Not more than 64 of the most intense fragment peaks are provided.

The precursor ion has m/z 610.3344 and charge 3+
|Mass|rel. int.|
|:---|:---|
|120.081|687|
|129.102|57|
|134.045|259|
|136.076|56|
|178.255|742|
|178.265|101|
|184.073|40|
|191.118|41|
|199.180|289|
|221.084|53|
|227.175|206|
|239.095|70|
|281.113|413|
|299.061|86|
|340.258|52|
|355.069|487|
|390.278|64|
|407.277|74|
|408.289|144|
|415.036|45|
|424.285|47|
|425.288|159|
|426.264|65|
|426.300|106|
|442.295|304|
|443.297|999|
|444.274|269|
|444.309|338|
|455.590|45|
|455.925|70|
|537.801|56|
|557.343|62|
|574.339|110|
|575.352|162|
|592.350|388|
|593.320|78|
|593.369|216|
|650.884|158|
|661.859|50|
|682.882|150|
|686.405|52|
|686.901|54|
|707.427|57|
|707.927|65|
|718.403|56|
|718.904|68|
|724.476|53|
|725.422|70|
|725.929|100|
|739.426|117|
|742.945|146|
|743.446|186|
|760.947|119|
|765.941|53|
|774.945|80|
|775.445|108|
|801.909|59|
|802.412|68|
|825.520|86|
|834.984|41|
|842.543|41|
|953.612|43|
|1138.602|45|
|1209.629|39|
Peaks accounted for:
120.08,imm F
134.05,y1+
136.08,imm Y
199.18,a2+
227.18,b2+
281.11,y2+
340.26,b3+
682.88,b11++
724.48,b6+
739.43,b12++
765.94,b13-H2O++
774.95,b13++
775.45,b13++ 13C
801.91,y13++
802.41,y13++ 13C
825.52,b7+
953.61,b8+
Top hit: LLILRDTKTYM[Oxidation]LAFD
Est. probability: 99%
Modifications: oxidation on M11
Chemical formula: C84H137N19O24S
Monoisotopic mass: 1827.9805 Da
Bond coverage: 9 of 14
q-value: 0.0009
Species: Homo sapiens

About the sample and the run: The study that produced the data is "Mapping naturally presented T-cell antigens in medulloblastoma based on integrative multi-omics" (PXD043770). Source species: Homo sapiens. Sample conditions: material: brain tumor tissue; clinical group: medulloblastoma; extract: HLA class II immunoprecipitation (Tü39 and L243). Prep note: protease digestion skipped. Instrument = Orbitrap Fusion Lumos; fragmentation = HCD.